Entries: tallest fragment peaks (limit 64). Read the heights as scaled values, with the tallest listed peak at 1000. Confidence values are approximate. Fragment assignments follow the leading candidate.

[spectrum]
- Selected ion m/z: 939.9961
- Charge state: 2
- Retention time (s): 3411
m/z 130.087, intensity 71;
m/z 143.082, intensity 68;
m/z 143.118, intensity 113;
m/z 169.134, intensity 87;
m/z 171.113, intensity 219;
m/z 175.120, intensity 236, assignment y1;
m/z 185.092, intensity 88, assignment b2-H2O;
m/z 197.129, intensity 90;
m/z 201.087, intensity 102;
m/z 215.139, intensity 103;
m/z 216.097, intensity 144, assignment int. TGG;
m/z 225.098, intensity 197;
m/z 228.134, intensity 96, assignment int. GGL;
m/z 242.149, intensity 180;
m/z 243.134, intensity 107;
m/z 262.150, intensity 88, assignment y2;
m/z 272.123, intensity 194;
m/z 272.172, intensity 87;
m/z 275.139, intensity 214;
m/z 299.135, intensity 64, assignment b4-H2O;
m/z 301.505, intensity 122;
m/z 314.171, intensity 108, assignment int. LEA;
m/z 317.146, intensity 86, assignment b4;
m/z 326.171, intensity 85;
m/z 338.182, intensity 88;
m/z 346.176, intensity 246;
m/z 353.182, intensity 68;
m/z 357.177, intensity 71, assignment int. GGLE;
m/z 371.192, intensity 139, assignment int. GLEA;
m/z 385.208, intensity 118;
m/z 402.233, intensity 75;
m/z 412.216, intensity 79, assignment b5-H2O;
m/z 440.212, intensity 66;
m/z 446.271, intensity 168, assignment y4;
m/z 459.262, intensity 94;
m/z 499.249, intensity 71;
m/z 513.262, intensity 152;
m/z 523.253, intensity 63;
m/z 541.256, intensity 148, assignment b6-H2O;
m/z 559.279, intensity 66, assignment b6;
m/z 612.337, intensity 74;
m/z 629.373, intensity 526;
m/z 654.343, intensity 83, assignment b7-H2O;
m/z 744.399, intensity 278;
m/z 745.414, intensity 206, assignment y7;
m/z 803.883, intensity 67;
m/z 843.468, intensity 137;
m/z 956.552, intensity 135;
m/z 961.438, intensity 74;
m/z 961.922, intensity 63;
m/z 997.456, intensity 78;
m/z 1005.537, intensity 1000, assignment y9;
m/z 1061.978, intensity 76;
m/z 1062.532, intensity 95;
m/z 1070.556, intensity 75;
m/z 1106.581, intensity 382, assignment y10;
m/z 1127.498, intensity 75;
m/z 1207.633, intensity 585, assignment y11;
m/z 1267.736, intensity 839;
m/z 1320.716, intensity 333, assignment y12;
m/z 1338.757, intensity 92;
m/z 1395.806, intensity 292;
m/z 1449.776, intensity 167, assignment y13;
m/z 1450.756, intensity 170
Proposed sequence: TTGGLELTTPYGLEAISR
Estimated confidence: 0.99
Lower-ranked matches: none
Elemental formula: C82H135N21O29
Intensity explained: 41%
Organism: Streptomyces peucetius
Stretches of unproven order: T1-G4, P10-Y11, G12-E14, A15-I16

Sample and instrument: Species: Streptomyces peucetius subsp. caesius. The proteins underwent trypsin digestion. MS instrument: Q Exactive HF | fragmentation: HCD.